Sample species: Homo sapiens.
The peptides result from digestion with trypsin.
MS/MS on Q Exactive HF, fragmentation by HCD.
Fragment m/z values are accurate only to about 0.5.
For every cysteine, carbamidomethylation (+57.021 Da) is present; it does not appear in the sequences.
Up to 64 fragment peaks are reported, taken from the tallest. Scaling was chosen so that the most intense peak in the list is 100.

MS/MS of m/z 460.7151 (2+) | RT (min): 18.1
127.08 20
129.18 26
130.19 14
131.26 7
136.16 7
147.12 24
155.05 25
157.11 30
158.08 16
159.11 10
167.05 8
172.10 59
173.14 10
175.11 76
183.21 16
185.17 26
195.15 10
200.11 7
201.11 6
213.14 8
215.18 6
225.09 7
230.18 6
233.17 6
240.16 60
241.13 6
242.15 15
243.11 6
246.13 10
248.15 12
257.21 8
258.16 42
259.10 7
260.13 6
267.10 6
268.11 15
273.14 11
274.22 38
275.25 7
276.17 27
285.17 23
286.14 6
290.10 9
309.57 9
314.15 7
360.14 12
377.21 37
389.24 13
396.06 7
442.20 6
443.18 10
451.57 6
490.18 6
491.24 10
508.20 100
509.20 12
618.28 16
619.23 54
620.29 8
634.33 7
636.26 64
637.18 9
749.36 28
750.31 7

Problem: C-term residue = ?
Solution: R, arginine.

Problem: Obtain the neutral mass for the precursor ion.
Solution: 919.416 Da, calculated as (m/z − 1.00728) × 2.

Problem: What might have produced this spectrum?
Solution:
1) GNLQMSDR [secure]

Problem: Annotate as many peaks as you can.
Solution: 508.20 -> y4, 175.11 -> y1, 636.26 -> y5, 172.10 -> b2, 619.23 -> y5-NH3, 377.21 -> y3, 157.11 -> y1-H2O, 749.36 -> y6, 155.05 -> b2-NH3, 285.17 -> b3, 618.28 -> y5-H2O, 268.11 -> b3-NH3, 509.20 -> y4 M+1, 360.14 -> y3-NH3, 273.14 -> y2-NH3, 491.24 -> y4-NH3, 290.10 -> y2, 637.18 -> y5 M+1, 620.29 -> y5-NH3 M+1, 257.21 -> a3, 750.31 -> y6 M+1, 490.18 -> y4-H2O, 267.10 -> b3-H2O

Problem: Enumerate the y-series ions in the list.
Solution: y1, y2, y3, y4, y5 and y6.

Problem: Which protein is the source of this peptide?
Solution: Huntingtin-interacting protein 1 (HIP1, O00291), residues 161 to 168.